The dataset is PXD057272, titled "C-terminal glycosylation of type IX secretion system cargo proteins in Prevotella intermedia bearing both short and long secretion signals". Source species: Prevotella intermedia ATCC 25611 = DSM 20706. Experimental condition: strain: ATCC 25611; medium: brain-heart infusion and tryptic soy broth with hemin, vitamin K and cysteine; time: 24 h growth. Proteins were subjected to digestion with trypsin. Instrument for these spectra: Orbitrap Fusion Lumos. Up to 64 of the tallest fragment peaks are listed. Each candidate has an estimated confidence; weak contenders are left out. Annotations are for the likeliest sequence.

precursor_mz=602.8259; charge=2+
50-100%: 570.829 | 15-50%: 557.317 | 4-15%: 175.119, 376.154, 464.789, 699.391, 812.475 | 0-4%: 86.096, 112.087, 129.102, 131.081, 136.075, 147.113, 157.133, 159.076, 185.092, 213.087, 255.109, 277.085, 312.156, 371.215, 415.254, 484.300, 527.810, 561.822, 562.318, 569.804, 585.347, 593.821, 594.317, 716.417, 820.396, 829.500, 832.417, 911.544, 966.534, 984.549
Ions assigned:
precursor-CH4SO++	570.829
y8++	464.789
y1	175.119
b3	376.154
y6-NH3	699.391
y7-NH3	812.475
b3-CH4SO	312.156
b2	277.085
b2-CH4SO	213.087
y6	716.417
y8-NH3	911.544
precursor-NH3++	594.317
b9-CH4SO	966.534
imm(R-NH3)	112.087
y7	829.500
precursor-H2O++	593.821
imm(L/I)	86.096
y3-NH3	371.215
y5-NH3	585.347
y4-NH3	484.300
y7++	415.254
Best hit: M[+15.9949]EVINTIGRR (very likely)
Molecular formula: C49H89N17O16S; Calculated mass: 1203.6394 Da; Precursor error: -1.8 ppm; Bonds covered: 4 of 9; Precursor neutral mass: 1203.637 Da; Order taken from the database: M1-E2, N5-R9